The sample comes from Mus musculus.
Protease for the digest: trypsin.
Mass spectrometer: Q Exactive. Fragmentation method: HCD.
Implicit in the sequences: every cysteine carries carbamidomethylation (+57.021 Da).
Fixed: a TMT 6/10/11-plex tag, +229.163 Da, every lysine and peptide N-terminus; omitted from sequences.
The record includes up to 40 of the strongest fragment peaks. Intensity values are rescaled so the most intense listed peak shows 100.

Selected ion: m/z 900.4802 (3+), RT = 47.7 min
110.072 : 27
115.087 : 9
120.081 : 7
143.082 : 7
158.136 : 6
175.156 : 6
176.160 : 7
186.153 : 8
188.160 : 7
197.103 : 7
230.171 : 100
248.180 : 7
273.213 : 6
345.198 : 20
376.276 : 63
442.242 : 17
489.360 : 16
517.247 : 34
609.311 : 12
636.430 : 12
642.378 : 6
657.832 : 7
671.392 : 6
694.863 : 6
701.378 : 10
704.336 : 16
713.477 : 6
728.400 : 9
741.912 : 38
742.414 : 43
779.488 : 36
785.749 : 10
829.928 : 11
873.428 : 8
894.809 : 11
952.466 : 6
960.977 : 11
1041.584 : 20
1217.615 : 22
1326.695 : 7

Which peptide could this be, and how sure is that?
DGDKNNDGRIDFDE[Methyl]FLK
How sure: good

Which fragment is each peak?
Imm-F = 120.081; whole tag = 230.171; b1 = 345.198; y1 = 376.276; int(DGRI) = 442.242; y2 = 489.360; b3 = 517.247; b7^2 = 609.311; y3 = 636.430; int(DKNN) = 701.378; y14^3 = 728.400; y10^2 = 741.912; y10^2 M+1 = 742.414; y4 = 779.488; y16^3 = 785.749; b11^2 = 829.928; p-NH3^3 = 894.809; b13-NH3^2 = 952.466; b13^2 = 960.977; y6 = 1041.584; b7 = 1217.615